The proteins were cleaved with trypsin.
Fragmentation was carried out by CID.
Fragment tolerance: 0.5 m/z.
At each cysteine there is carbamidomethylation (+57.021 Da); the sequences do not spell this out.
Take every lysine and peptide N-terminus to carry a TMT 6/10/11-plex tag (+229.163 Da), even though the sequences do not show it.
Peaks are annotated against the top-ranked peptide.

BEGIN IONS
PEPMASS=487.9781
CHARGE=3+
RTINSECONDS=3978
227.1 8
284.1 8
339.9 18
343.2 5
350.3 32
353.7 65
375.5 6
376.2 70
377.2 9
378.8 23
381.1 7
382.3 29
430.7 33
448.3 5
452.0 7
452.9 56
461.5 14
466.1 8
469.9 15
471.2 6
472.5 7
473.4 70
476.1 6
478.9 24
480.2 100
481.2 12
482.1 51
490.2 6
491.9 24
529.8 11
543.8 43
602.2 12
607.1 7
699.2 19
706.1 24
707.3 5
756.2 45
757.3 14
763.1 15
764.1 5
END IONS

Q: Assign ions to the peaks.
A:
- 376.2: y1 +K
- 602.2: y3 +LL
- 699.2: y4 +P
- 350.3: y4^2
- 756.2: y5 +G
- 378.8: y5^2
- 491.9: y7^2 +PE
- 343.2: b1 +I
- 480.2: b2 +H
- 706.1: b4 +PE
- 353.7: b4^2
- 763.1: b5 +G
- 382.3: b5^2
- 430.7: b6^2 +P
- 543.8: b8^2 +LL
- 471.2: y2-H2O
- 452.0: a2
- 482.1: prec-H2O^3
- 377.2: y1 13C
- 481.2: b2 13C
- 707.3: b4 13C
- 757.3: y5 13C
- 764.1: b5 13C

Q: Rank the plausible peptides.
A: IHPEGPLLK
Confidence: 99%